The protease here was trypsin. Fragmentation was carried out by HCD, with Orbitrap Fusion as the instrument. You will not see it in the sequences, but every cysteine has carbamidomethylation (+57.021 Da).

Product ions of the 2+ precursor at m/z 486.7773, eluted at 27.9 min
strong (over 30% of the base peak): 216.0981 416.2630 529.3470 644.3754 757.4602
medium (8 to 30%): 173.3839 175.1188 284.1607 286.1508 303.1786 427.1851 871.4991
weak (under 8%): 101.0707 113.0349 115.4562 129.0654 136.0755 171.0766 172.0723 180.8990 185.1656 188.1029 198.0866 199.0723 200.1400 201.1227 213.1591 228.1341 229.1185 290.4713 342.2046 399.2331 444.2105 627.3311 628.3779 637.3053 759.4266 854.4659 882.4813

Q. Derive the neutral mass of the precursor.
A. Result 971.540 Da; calc: (m/z − 1.00728) × 2.

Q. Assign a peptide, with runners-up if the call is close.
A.
  TNIDLLQR (prob. 99%)

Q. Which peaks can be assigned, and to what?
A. 175.1188 (y1+), 303.1786 (y2+), 416.2630 (y3+), 529.3470 (y4+), 644.3754 (y5+), 757.4602 (y6+), 871.4991 (y7+), 216.0981 (b2+), 444.2105 (b4+), 286.1508 (y2-NH3+), 399.2331 (y3-NH3+), 198.0866 (b2-H2O+), 199.0723 (b2-NH3+), 427.1851 (b4-NH3+), 188.1029 (a2+), 200.1400 (internal-NI-CO), 201.1227 (internal-ID-CO), 228.1341 (internal-NI), 229.1185 (internal-ID), 342.2046 (internal-IDL), 101.0707 (Q immonium)

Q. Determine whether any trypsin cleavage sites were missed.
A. No, none.